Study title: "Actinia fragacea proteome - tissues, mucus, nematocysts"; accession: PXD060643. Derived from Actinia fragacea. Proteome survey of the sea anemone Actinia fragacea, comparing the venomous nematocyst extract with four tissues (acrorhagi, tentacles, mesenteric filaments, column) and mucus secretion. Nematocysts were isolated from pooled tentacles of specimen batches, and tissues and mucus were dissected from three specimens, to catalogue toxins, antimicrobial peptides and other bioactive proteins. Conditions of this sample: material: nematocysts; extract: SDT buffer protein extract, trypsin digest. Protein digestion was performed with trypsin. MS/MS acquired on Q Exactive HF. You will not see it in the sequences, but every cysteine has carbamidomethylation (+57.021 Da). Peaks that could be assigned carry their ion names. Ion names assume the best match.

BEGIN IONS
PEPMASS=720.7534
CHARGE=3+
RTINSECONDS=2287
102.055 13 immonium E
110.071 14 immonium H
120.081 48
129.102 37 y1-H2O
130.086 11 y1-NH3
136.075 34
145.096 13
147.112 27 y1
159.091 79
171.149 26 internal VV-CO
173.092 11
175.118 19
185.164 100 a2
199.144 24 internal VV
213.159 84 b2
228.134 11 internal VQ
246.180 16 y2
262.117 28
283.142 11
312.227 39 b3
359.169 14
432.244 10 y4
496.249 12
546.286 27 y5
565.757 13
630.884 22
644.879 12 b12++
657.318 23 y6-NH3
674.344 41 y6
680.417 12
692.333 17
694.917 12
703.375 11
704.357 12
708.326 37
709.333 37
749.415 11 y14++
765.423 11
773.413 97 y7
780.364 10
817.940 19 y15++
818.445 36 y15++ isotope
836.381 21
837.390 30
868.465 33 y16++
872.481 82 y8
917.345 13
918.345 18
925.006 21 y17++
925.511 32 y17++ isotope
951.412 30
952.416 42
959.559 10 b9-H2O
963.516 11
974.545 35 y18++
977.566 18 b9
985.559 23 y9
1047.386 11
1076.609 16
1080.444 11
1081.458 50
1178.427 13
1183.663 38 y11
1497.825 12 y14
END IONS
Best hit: IVVITHGKEPTIVVQNGEVK
Certainty: 99%
PTMs: none
Theoretical neutral mass: 2159.2314 Da
Error: +3.2 ppm
Backbone bonds with an ion: 14 of 19
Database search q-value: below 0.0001
Measured neutral mass: 2159.238 Da